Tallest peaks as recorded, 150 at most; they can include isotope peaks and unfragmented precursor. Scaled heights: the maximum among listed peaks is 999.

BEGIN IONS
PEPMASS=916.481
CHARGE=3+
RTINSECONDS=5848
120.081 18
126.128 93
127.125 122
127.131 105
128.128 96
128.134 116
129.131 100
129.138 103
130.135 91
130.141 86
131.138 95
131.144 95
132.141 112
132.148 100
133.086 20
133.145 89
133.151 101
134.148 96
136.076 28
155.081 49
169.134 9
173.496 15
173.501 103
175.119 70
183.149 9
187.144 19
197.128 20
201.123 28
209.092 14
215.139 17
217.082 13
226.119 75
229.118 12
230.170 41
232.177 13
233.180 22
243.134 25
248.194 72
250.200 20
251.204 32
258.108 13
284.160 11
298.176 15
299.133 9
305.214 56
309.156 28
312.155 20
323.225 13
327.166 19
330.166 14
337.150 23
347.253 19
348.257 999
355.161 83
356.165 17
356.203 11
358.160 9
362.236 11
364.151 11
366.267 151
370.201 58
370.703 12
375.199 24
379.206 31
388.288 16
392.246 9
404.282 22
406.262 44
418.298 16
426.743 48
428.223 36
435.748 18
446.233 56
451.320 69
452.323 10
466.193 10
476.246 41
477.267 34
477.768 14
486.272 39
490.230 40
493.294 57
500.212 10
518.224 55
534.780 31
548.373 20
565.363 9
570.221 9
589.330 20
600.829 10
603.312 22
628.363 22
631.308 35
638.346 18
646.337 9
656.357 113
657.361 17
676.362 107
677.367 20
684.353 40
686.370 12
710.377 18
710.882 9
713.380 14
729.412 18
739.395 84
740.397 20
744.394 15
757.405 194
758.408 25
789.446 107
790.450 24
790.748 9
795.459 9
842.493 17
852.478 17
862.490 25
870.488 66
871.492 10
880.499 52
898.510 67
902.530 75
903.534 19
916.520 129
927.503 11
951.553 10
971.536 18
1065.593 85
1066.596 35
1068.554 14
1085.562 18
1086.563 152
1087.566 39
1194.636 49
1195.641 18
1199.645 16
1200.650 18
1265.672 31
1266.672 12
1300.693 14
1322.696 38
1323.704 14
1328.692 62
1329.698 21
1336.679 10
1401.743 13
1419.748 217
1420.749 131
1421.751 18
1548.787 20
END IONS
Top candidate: [TMTpro]-TSYTLTDLEPGAEYIISITAER
Chance of being right: 0.99
Intensity explained: 60%
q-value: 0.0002
Source protein: Tenascin-R (Tnr, Q05546)
Location: 736-757
Species: Rattus norvegicus
Observed mass: 2746.421 Da
Residues whose order the peaks leave open: A20-E21
Identified fragments:
reporter ion	126.128
reporter ion	127.125
reporter ion	127.131
reporter ion	128.128
reporter ion	128.134
reporter ion	129.131
reporter ion	129.138
reporter ion	130.135
reporter ion	130.141
reporter ion	131.138
reporter ion	131.144
reporter ion	132.141
reporter ion	132.148
reporter ion	133.145
reporter ion	133.151
reporter ion	134.148
immonium Y	136.076
y1	175.119
internal PGA	226.119
internal GAE	258.108
intact tag	305.214
internal LTD-H2O	312.155
internal LTD	330.166
internal EPGA	355.161
internal EPGA isotope	356.165
internal DLE	358.160
internal AEY	364.151
y3	375.199
b1	406.262
y4	476.246
internal YIIS	477.267
b2	493.294
internal PGAEY	518.224
y5	589.330
a3	628.363
internal PGAEYI	631.308
b3-H2O	638.346
b3	656.357
b3 isotope	657.361
y6	676.362
y6 isotope	677.367
y13^2+	710.377
y13^2+ isotope	710.882
a4	729.412
b4-H2O	739.395
b4-H2O isotope	740.397
b4	757.405
b4 isotope	758.408
y7	789.446
y7 isotope	790.450
a5	842.493
b5-H2O	852.478
b5	870.488
b5 isotope	871.492
y8	902.530
y8 isotope	903.534
b6	971.536
y9	1065.593
y9 isotope	1066.596
b7-H2O	1068.554
b7	1086.563
b7 isotope	1087.566
y10	1194.636
y10 isotope	1195.641
b8	1199.645
b8 isotope	1200.650
y11	1265.672
y11 isotope	1266.672
a9	1300.693
y12	1322.696
y12 isotope	1323.704
b9	1328.692
b9 isotope	1329.698
y13-H2O	1401.743
y13	1419.748
y13 isotope	1420.749
y13 2nd isotope	1421.751
y14	1548.787

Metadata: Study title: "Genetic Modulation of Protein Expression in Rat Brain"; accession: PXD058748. The sample was sourced from Rattus norvegicus. Recorded for this sample: material: whole brain. The protease used was trypsin. Note that the data were acquired on Orbitrap Fusion with HCD fragmentation.